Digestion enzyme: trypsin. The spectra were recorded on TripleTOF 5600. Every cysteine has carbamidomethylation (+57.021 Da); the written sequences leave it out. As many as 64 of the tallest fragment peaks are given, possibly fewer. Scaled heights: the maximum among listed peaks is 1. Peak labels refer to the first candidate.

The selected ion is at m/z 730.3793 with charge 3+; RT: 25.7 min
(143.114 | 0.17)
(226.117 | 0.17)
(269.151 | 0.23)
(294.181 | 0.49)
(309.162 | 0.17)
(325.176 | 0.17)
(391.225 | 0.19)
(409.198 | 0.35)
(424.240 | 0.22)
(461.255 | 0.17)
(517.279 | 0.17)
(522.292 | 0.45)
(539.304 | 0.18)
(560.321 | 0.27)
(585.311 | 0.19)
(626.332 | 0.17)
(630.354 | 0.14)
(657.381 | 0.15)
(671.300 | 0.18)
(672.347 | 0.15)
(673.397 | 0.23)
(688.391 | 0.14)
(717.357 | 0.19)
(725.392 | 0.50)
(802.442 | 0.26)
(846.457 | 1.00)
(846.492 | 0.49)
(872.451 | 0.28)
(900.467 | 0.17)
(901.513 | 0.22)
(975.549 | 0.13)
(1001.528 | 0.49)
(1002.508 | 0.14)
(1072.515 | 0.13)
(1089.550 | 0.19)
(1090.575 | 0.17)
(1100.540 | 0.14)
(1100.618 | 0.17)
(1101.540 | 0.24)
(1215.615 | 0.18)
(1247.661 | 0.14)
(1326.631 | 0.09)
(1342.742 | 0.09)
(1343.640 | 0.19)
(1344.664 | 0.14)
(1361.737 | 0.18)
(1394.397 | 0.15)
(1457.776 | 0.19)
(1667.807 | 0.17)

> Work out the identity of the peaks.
[(226.117, "internal QP"), (294.181, "y2"), (409.198, "y3"), (522.292, "y4"), (626.332, "b6"), (725.392, "b7"), (846.457, "y7"), (872.451, "b8"), (1001.528, "b9"), (1072.515, "y9-NH3"), (1089.550, "y9"), (1100.540, "b10"), (1215.615, "b11"), (1326.631, "b12-NH3"), (1343.640, "b12"), (1344.664, "b12 iso1"), (1667.807, "b15")]

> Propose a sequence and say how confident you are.
WPAGTIVFEVDQPQVIDFK - 99%

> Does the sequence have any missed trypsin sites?
No.

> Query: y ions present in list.
y2, y3, y4, y7 and y9.

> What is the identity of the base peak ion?
m/z 846.457: y7, the last 7 residues (PQVIDFK), charge 1+.